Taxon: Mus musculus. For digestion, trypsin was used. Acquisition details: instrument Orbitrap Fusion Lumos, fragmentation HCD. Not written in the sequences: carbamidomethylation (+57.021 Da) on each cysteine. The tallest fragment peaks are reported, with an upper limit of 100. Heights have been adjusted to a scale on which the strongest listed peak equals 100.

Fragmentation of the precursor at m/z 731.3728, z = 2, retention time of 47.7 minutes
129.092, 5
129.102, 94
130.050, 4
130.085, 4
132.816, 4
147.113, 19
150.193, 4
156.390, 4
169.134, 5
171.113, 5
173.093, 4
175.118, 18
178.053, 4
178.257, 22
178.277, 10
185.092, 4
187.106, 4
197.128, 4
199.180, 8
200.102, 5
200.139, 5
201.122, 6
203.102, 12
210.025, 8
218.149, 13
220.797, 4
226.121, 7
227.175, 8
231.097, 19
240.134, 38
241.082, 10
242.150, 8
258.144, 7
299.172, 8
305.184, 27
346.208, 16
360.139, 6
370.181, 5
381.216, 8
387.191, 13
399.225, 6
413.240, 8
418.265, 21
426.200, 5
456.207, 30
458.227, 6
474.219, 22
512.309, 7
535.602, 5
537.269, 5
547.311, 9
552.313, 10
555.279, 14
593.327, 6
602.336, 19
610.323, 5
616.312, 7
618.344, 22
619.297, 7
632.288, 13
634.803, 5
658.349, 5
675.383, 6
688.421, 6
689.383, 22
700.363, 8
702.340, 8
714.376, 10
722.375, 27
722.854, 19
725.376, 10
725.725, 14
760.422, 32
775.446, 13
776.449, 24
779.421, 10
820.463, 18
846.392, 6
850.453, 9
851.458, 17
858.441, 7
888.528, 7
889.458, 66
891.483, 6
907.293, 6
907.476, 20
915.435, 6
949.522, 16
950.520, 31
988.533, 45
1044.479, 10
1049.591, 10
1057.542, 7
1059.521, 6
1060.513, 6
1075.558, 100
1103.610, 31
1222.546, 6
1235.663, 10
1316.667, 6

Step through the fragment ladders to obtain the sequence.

The uncharged mass of the precursor at m/z 731.3728 (2+) is 1460.731 Da.

Here is the y series, read from the C-terminus and starting from water plus a proton (19.018):
y1 147.113: +128.095 = K
y2 218.149: +71.036 = A
y3 305.184: +87.035 = S
y4 418.265: +113.081 = L/I
y5 547.311: +129.046 = E
y6 618.344: +71.033 = A
y7 689.383: +71.039 = A
y8 760.422: +71.039 = A
y9 889.458: +129.036 = E
y10 988.533: +99.075 = V
y11 1075.558: +87.025 = S
How far from the last y ion to MH+? 386.18 = a gap (residues unknown)

From the N-terminus, the b series, with one proton (1.007) as its origin:
b1 130.050: +129.043 = a mass that would fit E
b3 387.191: +257.141 = a gap that could be E + K, or R + T
b4 474.219: +87.028 = S
b6 702.340: +228.121 = a gap that could be D + L/I, or E + V
b? 915.435: +213.095 = a gap that could be N + V
b? 1044.479: +129.044 = E

So far the sequence reads [129.043][257.141]SVEAAAELSAK, with masses in place of the unread parts. L stands for leucine or isoleucine, which have the same mass.

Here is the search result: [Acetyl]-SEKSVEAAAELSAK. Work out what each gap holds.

The gap of 129.043 is [Acetyl]-S, calculated 129.043.
The gap of 257.141 is EK, calculated 257.138.
Peptide mass: 1460.736 Da (calculated).

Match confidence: 99%
Matched peaks:
- y11, 1075.558
- y1-H2O, 129.102
- y9, 889.458
- y10, 988.533
- int EK-H2O, 240.134
- y8, 760.422
- b4-H2O, 456.207
- precursor-H2O^2+, 722.375
- y3, 305.184
- b4, 474.219
- y7, 689.383
- y6, 618.344
- y4, 418.265
- y12^2+, 602.336
- precursor-NH3^2+, 722.854
- y1, 147.113
- a2, 231.097
- b5-H2O, 555.279
- y2, 218.149
- b3, 387.191
- b10, 1044.479
- b2-H2O, 241.082
- y5, 547.311
- b6, 702.340
- int EK, 258.144
- y11-H2O, 1057.542
- b9, 915.435
- b9^2+, 458.227
- y12-H2O^2+, 593.327
- y2-NH3, 201.122
- y13-NH3^2+, 658.349
- y2-H2O, 200.139
- int SV, 187.106
- y1-NH3, 130.085
- b1, 130.050
Likely co-fragmented peptide: ILDAVVAQEPLHR, 2+, precursor 730.92. Ions: y1 175.118, b2 227.175, b4 413.240, b5 512.309, y7 850.453, y8 949.522